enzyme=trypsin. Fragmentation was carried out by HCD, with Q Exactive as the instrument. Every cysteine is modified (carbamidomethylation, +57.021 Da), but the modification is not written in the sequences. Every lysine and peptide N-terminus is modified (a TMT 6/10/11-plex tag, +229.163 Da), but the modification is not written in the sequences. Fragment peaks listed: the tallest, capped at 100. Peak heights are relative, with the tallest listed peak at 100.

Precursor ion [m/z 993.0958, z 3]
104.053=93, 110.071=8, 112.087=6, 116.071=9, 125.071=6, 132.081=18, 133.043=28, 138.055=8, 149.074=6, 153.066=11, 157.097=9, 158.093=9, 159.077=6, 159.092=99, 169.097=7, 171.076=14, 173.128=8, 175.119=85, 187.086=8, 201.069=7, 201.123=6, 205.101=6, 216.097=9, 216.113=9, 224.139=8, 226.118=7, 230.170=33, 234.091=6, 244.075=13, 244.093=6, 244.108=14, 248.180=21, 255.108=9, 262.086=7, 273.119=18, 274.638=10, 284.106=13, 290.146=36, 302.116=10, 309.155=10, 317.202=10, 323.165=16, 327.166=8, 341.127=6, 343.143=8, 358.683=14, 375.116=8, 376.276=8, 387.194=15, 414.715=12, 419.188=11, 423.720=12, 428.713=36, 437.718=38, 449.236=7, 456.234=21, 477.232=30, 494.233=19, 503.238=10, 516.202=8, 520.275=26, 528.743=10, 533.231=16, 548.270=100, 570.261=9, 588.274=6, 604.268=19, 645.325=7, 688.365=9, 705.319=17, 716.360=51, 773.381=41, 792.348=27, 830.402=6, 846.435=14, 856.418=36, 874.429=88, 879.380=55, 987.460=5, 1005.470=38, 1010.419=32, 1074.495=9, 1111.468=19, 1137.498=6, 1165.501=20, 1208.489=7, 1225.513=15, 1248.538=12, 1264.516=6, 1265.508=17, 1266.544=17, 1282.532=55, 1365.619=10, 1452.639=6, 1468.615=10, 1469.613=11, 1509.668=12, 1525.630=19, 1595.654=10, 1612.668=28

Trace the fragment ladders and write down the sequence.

A neutral mass of 2976.266 Da follows from the precursor at m/z 993.0958 with charge 3+.

y series from the C-terminal end, starting value H2O + H+ (19.018):
y1 175.119: +156.101 = R
y2 290.146: +115.027 = D
y3 419.188: +129.042 = E
y4 533.231: +114.043 = N
y5 604.268: +71.037 = A
y6 705.319: +101.051 = T
y7 792.348: +87.029 = S
y8 879.380: +87.032 = S
y9 1010.419: +131.039 = M
y10 1111.468: +101.049 = T
y11 1225.513: +114.045 = N
y12 1282.532: +57.019 = G
y13 1468.615: +186.083 = W
y14 1525.630: +57.015 = G
y15 1612.668: +87.038 = S
From: last y ion; to: whole peptide (MH+); difference: 1364.60 = residues left unassigned

Reading from the N-terminal end, the b series starts at a proton (1.007):
b1 317.202: +316.195 = S with the terminal +229.16
b2 477.232: +160.030 = C(+57.02)
b3 548.270: +71.038 = A
b4 645.325: +97.055 = P
b5 716.360: +71.035 = A
b6 773.381: +57.021 = G
b7 874.429: +101.048 = T
b8 1005.470: +131.041 = M
b9 1165.501: +160.031 = C(+57.02)
b10 1266.544: +101.043 = T
b11 1365.619: +99.075 = V
b12 1452.639: +87.020 = S
b13 1509.668: +57.029 = G

Result: SCAPAGTMCTVSGWGNTMSSTANEDR, 2976.267 Da (calculated).

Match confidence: 99%
Explained peaks: imm(M) (104.053), imm(R-NH3) (112.087), imm(C(cam)) (133.043), y1-NH3+ (158.093), GT internal (159.077), imm(W) (159.092), AP internal (169.097), TV-CO internal (173.128), y1+ (175.119), TV internal (201.123), NT internal (216.097), GW-CO internal (216.113), PAG internal (226.118), whole tag (230.170), CT-CO internal (234.091), CT-H2O internal (244.075), NE internal (244.093), GW internal (244.108), CT internal (262.086), y2-NH3+ (273.119), y2+ (290.146), b1+ (317.202), PAGT internal (327.166), y3+ (419.188), a2+ (449.236), b2+ (477.232), y4-NH3+ (516.202), a3+ (520.275), y4+ (533.231), b3+ (548.270), y5+ (604.268), b4+ (645.325), a5+ (688.365), y6+ (705.319), b5+ (716.360), b6+ (773.381), y7+ (792.348), a7+ (846.435), b7-H2O+ (856.418), b7+ (874.429), y8+ (879.380), b8-H2O+ (987.460), b8+ (1005.470), y9+ (1010.419), y10+ (1111.468), a9+ (1137.498), b9+ (1165.501), y11-NH3+ (1208.489), y11+ (1225.513), b10-H2O+ (1248.538), y12-H2O+ (1264.516), y12-NH3+ (1265.508), b10+ (1266.544), y12+ (1282.532), b11+ (1365.619), b12+ (1452.639), y13+ (1468.615), y13+ isotope (1469.613), b13+ (1509.668), y14+ (1525.630), y15+ (1612.668)